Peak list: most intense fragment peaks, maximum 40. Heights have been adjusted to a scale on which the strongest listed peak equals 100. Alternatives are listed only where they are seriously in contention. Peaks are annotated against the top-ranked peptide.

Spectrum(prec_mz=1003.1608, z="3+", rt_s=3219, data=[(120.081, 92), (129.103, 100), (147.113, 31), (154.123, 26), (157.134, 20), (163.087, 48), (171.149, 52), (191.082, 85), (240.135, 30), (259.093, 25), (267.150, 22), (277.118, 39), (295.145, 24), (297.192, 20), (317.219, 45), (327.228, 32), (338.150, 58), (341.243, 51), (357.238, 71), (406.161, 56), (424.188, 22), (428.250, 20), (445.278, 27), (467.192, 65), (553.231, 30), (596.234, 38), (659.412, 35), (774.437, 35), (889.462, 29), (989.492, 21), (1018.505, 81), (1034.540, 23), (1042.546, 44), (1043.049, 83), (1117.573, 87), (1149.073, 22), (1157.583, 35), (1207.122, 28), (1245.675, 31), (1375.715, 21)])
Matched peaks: 147.113 -> y1 +K; 317.219 -> y3 +GL; 445.278 -> y4 +Q; 659.412 -> y6 +TL; 774.437 -> y7 +D; 889.462 -> y8 +D; 1018.505 -> y9 +E; 1117.573 -> y10 +V; 1245.675 -> y11 +K; 1042.546 -> y19(2+); 191.082 -> b1 +[Carbamyl]-F; 338.150 -> b2 +F; 467.192 -> b3 +E; 596.234 -> b4 +E; 129.103 -> y1-H2O; 428.250 -> y4-NH3; 163.087 -> a1; 259.093 -> internal EE; 277.118 -> internal FE; 297.192 -> internal PAK; 406.161 -> internal FEE; 120.081 -> immonium F; 1043.049 -> y19(2+) isotope
Leading candidate: [Carbamyl]-FFEEVNDPAKNDALEKVEDDTLQGLK [90%]
Modifications: carbamylation on the N-terminus; Molecular formula: C131H203N33O48; Precursor error: +4.9 ppm; Intensity explained: 69%; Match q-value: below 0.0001; From protein: Very long-chain specific acyl-CoA dehydrogenase, mitochondrial (Acadvl, P50544); Neutral mass: 3006.461 Da; Residues whose order the peaks leave open: V5-D7, P8-E15, T21-L22, G24-L25

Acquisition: The sample under study is from Mus musculus. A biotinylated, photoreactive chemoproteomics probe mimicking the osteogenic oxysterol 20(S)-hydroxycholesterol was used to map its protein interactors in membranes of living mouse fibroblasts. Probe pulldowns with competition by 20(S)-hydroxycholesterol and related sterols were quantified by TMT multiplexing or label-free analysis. Protease used: trypsin. MS2 fragmentation method: HCD.